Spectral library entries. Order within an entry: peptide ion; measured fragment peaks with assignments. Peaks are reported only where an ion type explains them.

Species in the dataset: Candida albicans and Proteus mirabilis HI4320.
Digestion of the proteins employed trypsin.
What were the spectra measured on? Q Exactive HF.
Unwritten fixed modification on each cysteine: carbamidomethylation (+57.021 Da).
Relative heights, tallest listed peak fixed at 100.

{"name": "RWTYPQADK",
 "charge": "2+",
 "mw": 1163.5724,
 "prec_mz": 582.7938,
 "x": [129.10, 130.09, 136.08, 147.11, 244.13, 262.14, 297.16, 333.18, 444.23, 558.28, 579.30, 590.28, 607.30, 804.41, 832.41, 903.44, 1001.45, 1018.47],
 "I": [100, 57, 83, 75, 9, 41, 12, 34, 19, 17, 40, 9, 86, 27, 32, 12, 9, 16],
 "ann": ["y1-H2O", "y1-NH3", "immonium Y", "y1", "y2-H2O", "y2", "int(PQA)", "y3", "b3", "y5", "a4", "b4-NH3", "b4", "a6", "b6", "b7", "b8-NH3", "b8"]}
Posterior probability: 99%